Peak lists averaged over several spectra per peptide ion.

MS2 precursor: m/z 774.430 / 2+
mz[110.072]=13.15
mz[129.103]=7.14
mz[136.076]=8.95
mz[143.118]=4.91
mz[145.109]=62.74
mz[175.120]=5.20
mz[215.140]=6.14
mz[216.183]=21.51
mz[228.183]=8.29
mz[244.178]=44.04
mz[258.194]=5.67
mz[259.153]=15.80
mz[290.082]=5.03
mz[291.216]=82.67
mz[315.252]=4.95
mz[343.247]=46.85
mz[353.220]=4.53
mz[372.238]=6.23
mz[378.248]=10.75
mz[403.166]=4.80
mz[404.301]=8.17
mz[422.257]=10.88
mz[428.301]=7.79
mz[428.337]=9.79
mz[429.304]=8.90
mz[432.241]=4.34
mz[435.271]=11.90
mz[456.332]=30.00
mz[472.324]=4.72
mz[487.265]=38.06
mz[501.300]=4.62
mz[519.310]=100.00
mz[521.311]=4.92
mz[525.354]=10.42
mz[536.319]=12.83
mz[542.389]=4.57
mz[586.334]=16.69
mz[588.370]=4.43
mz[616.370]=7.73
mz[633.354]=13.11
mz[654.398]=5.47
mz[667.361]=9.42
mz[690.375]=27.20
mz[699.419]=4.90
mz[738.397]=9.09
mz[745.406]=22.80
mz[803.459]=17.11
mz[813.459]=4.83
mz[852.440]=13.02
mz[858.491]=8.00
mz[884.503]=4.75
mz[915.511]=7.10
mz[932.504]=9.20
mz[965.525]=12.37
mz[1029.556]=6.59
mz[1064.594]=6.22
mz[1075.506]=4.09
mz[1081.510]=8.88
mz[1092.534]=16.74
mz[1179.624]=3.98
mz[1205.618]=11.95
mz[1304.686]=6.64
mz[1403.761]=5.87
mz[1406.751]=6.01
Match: (itraq4)-VVLC(cam)ELGNPMK(itraq4) (confident, 99%)
PTMs: an iTRAQ 4-plex tag on the N-terminus, carbamidomethylation on C4 and an iTRAQ 4-plex tag on K11
Calculated monoisotopic mass: 1546.8455 Da
Share of listed intensity explained: 63%
Residues the ladder does not order: none
Peak identities:
* 519.31 = y3
* 291.22 = y1
* 145.11 = tag ion
* 343.25 = b2
* 244.18 = b1
* 456.33 = b3
* 690.38 = y5
* 745.41 = b5
* 216.18 = a1
* 803.46 = y6
* 1092.53 = y8
* 633.35 = y4
* 1205.62 = y9
* 422.26 = y2
* 428.34 = a3
* 932.50 = y7
* 858.49 = b6
* 915.51 = b7
* 1304.69 = y10
* 1029.56 = b8
* 290.08 = internal C(cam)E
* 315.25 = a2
* 403.17 = internal LC(cam)E
* 501.30 = y3-H2O
* 1075.51 = y8-NH3

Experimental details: The sample was sourced from Plasmodium falciparum. Fragmented by HCD.